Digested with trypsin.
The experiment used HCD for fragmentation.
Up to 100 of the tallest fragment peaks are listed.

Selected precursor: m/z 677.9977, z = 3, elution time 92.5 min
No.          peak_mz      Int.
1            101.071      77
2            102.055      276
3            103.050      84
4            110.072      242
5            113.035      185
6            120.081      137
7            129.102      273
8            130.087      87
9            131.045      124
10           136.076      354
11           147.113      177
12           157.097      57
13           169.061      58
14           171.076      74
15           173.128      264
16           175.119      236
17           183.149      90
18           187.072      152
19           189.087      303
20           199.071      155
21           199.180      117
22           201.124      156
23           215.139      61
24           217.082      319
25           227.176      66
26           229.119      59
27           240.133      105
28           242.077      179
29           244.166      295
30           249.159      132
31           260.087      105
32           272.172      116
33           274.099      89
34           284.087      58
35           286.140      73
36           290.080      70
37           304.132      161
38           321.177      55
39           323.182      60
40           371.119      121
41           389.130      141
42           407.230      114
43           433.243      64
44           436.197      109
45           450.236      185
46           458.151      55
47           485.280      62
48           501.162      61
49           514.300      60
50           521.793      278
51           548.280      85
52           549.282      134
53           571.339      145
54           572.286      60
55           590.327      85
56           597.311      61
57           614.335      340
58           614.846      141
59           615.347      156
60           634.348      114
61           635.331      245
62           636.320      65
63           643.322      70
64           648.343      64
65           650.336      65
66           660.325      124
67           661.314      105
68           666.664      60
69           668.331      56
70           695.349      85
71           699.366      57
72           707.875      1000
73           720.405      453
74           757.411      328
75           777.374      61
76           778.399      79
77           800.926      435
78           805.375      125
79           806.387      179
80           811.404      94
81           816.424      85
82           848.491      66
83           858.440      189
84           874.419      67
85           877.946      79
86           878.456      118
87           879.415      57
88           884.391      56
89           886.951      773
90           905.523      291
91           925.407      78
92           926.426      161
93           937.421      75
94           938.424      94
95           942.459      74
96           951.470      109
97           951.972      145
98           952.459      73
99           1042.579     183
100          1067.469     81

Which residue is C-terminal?
It is arginine (R).

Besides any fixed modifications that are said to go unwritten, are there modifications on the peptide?
Reportable modification: yes; carbamylation on the N-terminus.

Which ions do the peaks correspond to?
175.12 = y1+ +R, 720.41 = y6+, 848.49 = y7+ +K, 905.52 = y8+ +G, 1042.58 = y9+ +H, 521.79 = y9++, 614.85 = y11++ +SV, 707.88 = y13++ +GE, 757.41 = y14++ +V, 800.93 = y15++ +S, 858.44 = y16++ +D, 886.95 = y17++ +G, 951.47 = y18++ +E, 131.05 = b1+ +[+43.0058]-S, 260.09 = b2+ +E, 699.37 = y13-NH3++, 877.95 = y17-H2O++, 942.46 = y18-H2O++, 242.08 = b2-H2O+, 501.16 = b5-H2O+, 103.05 = a1+, 286.14 = internal VGE, 323.18 = internal HGK, 389.13 = internal EGDS, 102.06 = Imm-E, 110.07 = Imm-H, 136.08 = Imm-Y, 615.35 = y11++ iso1, 951.97 = y18++ iso1

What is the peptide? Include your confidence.
[+43.0058]-SEGDSVGESVHGKPSVVYR
Confidence: confident

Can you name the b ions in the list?
b1 and b2.

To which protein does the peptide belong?
Protein RER1 (RER1, O15258), residues 2 to 20.

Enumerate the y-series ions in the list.
y1, y6, y7, y8, y9, y11, y13, y14, y15, y16, y17 and y18.

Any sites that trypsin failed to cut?
The peptide contains none.